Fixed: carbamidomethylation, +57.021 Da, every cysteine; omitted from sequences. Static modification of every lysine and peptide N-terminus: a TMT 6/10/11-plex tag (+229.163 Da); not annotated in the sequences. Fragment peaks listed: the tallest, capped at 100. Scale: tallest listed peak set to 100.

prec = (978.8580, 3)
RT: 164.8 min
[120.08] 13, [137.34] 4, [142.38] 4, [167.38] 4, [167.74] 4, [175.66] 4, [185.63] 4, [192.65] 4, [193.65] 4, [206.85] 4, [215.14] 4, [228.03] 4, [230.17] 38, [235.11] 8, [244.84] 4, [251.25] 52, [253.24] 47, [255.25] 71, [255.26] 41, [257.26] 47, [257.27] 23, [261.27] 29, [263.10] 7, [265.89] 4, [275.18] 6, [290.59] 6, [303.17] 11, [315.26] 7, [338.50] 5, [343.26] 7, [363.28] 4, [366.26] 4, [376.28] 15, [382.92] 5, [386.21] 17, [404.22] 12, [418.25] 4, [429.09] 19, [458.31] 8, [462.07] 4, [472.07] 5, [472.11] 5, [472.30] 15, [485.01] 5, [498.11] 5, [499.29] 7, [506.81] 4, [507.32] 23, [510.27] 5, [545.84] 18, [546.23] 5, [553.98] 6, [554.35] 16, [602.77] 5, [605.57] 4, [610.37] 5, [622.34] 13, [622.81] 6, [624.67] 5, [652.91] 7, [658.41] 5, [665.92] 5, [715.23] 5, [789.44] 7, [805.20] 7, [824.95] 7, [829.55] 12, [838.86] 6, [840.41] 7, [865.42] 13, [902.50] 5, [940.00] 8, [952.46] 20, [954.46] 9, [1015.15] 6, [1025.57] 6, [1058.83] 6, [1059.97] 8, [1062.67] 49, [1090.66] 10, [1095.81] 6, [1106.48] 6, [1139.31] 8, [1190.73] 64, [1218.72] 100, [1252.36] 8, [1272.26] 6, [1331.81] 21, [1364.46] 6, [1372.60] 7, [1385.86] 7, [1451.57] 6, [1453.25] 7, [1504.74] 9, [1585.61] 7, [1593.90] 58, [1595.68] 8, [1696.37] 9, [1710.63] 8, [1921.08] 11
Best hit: IKENFQLFDFELSQDDMK
Confidence in the match: 0.99
Next best: none
Mods: only the fixed ones
Precursor error: +2.3 ppm
Share of listed intensity explained: 39%
Cleavages seen: 12 of 17
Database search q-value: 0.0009
Taxon: Cyprinodon variegatus
Order not fixed by the main ion series: K2-E3, F8-D9, F10-L12, Q14-D15
Peaks accounted for: {"y1": 376.28, "y2": 507.32, "y3": 622.34, "y5": 865.42, "y6": 952.46, "b1": 343.26, "b3": 829.55, "b4(2+)": 472.30, "b5": 1090.66, "b5(2+)": 545.84, "b6": 1218.72, "b7": 1331.81, "b9": 1593.90, "a1": 315.26, "a5": 1062.67, "a6": 1190.73, "Imm-F": 120.08, "tag ion": 230.17}

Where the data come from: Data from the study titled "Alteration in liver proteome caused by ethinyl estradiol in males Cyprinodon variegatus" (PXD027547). Sample origin: Cyprinodon variegatus. Recorded for this sample: run type: fraction series; material: liver; sex: male; TMT mix: 5 ethinyl estradiol 100 ng/L pools and 5 solvent control (DMSO) pools; time: 7 days exposure. Enzyme used for proteolysis: trypsin. The peptides were measured on LTQ Orbitrap Elite.